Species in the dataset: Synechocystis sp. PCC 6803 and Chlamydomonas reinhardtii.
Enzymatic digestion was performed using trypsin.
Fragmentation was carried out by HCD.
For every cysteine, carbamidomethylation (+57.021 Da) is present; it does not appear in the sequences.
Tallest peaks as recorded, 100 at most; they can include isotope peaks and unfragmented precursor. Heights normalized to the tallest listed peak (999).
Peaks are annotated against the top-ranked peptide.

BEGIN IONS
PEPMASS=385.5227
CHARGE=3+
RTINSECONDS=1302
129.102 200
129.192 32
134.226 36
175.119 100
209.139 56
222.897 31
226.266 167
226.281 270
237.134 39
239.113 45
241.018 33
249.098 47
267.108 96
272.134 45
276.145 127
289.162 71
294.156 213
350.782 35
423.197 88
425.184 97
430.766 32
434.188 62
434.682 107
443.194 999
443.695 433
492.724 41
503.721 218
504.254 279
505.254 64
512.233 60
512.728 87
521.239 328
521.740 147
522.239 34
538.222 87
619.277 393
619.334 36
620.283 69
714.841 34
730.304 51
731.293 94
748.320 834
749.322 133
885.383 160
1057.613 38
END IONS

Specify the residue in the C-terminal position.
R, arginine.

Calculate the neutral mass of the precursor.
Using (m/z − 1.00728) × 3, the mass is 1153.546 Da.

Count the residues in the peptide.
10 amino acid residues.

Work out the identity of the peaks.
175.119 y1 +R, 289.162 y2 +N, 504.254 y4 +SQ, 619.277 y5 +D, 748.320 y6 +E, 885.383 y7 +H, 443.194 y7++, 492.724 y8++ +V, 521.239 y9++ +G, 272.134 y2-NH3, 730.304 y6-H2O, 731.293 y6-NH3, 434.188 y7-H2O++, 434.682 y7-NH3++, 512.233 y9-H2O++, 512.728 y9-NH3++, 425.184 b8-NH3++, 209.139 internal VH-CO, 237.134 internal VH, 239.113 internal HE-CO, 249.098 internal HE-H2O, 267.108 internal HE, 294.156 internal GVH, 423.197 internal GVHE, 443.695 y7++ iso1, 505.254 y4 iso1, 521.740 y9++ iso1, 522.239 y9++ iso2, 620.283 y5 iso1, 749.322 y6 iso1

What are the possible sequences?
LGVHEDSQNR (99%)

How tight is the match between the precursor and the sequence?
Theoretical m/z 385.5231; mass error -1.1 ppm.